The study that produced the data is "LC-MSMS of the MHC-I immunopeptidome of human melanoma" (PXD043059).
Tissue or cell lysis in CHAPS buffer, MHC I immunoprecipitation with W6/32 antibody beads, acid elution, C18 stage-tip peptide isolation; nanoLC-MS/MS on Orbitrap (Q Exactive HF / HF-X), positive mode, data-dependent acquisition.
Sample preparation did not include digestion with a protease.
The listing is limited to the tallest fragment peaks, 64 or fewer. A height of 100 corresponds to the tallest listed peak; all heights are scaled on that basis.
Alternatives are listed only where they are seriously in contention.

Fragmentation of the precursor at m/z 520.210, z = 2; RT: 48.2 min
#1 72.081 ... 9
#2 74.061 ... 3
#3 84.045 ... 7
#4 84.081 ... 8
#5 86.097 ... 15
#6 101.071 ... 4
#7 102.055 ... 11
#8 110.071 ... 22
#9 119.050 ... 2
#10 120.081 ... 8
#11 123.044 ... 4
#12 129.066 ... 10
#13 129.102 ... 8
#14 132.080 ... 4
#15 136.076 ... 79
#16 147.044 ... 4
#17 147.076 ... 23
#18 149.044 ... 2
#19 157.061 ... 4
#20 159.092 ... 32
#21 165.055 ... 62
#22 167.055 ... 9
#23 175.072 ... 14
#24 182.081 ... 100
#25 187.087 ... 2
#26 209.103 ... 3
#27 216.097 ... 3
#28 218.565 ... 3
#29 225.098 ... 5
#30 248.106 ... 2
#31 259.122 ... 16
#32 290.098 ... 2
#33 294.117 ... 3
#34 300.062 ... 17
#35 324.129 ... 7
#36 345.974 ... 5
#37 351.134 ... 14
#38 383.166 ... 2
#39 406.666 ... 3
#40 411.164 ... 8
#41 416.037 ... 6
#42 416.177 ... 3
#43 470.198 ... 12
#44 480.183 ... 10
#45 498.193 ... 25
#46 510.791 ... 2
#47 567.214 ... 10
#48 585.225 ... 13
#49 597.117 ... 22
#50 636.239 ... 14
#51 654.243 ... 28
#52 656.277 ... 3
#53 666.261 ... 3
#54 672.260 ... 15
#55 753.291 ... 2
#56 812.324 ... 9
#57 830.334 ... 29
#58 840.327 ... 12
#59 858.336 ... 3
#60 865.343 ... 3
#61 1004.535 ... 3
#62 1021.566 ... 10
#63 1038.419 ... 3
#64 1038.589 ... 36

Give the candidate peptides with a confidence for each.
  SSDAHSSWY (prob. 99%)

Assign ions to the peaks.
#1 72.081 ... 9 [?]
#2 74.061 ... 3 [?]
#3 84.045 ... 7 [?]
#4 84.081 ... 8 [?]
#5 86.097 ... 15 [?]
#6 101.071 ... 4 [?]
#7 102.055 ... 11 [?]
#8 110.071 ... 22 [immonium H]
#9 119.050 ... 2 [?]
#10 120.081 ... 8 [?]
#11 123.044 ... 4 [?]
#12 129.066 ... 10 [?]
#13 129.102 ... 8 [?]
#14 132.080 ... 4 [?]
#15 136.076 ... 79 [immonium Y]
#16 147.044 ... 4 [?]
#17 147.076 ... 23 [a2+]
#18 149.044 ... 2 [?]
#19 157.061 ... 4 [b2-H2O+]
#20 159.092 ... 32 [immonium W]
#21 165.055 ... 62 [?]
#22 167.055 ... 9 [?]
#23 175.072 ... 14 [b2+]
#24 182.081 ... 100 [y1+]
#25 187.087 ... 2 [?]
#26 209.103 ... 3 [AH internal]
#27 216.097 ... 3 [?]
#28 218.565 ... 3 [?]
#29 225.098 ... 5 [HS internal]
#30 248.106 ... 2 [?]
#31 259.122 ... 16 [?]
#32 290.098 ... 2 [b3+]
#33 294.117 ... 3 [?]
#34 300.062 ... 17 [?]
#35 324.129 ... 7 [DAH internal]
#36 345.974 ... 5 [?]
#37 351.134 ... 14 [?]
#38 383.166 ... 2 [AHSS internal]
#39 406.666 ... 3 [?]
#40 411.164 ... 8 [SDAH internal]
#41 416.037 ... 6 [?]
#42 416.177 ... 3 [?]
#43 470.198 ... 12 [a5+]
#44 480.183 ... 10 [b5-H2O+]
#45 498.193 ... 25 [b5+]
#46 510.791 ... 2 [?]
#47 567.214 ... 10 [b6-H2O+]
#48 585.225 ... 13 [b6+]
#49 597.117 ... 22 [?]
#50 636.239 ... 14 [?]
#51 654.243 ... 28 [b7-H2O+]
#52 656.277 ... 3 [?]
#53 666.261 ... 3 [?]
#54 672.260 ... 15 [b7+]
#55 753.291 ... 2 [?]
#56 812.324 ... 9 [?]
#57 830.334 ... 29 [?]
#58 840.327 ... 12 [b8-H2O+]
#59 858.336 ... 3 [b8+]
#60 865.343 ... 3 [y7+]
#61 1004.535 ... 3 [?]
#62 1021.566 ... 10 [?]
#63 1038.419 ... 3 [?]
#64 1038.589 ... 36 [?]

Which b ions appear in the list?
b2, b3, b5, b6, b7 and b8.